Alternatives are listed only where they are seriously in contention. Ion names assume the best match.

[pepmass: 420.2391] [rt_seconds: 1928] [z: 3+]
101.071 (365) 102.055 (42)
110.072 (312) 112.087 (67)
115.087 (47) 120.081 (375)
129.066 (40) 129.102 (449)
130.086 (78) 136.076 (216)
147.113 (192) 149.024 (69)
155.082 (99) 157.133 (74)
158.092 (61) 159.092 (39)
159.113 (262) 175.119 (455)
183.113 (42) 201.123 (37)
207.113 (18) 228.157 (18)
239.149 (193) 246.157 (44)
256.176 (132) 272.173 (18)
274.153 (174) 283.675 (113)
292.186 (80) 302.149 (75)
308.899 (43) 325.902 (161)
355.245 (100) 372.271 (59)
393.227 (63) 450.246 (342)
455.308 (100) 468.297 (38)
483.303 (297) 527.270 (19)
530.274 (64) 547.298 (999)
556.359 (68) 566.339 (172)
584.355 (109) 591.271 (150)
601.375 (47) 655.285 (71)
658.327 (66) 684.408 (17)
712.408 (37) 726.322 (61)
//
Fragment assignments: 175.12 y1; 246.16 y2; 393.23 y3; 450.25 y4; 547.30 y5; 274.15 y5^2+; 256.18 b2; 355.25 b3; 483.30 b4; 584.36 b5; 712.41 b6; 158.09 y1-NH3; 530.27 y5-NH3; 658.33 y6-NH3; 239.15 b2-NH3; 120.08 b2-NH3^2+; 566.34 b5-H2O; 283.68 b5-H2O^2+; 455.31 a4; 556.36 a5; 155.08 internal PG; 302.15 internal PGF; 101.07 Q immonium; 112.09 R-NH3 immonium
Interpretation: VRVQTQPGFAR (prob. 99%)
Mods: none | Formula: C55H91N19O15 | Theoretical neutral mass: 1257.6942 Da | Precursor error: +1.0 ppm | Explained intensity: 63% | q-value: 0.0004 | Order not shown by the fragments: V1-R2

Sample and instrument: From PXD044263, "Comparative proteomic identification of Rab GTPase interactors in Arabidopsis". The sample is from Arabidopsis thaliana. Digest: trypsin. The experiment used Q Exactive as its mass spectrometer.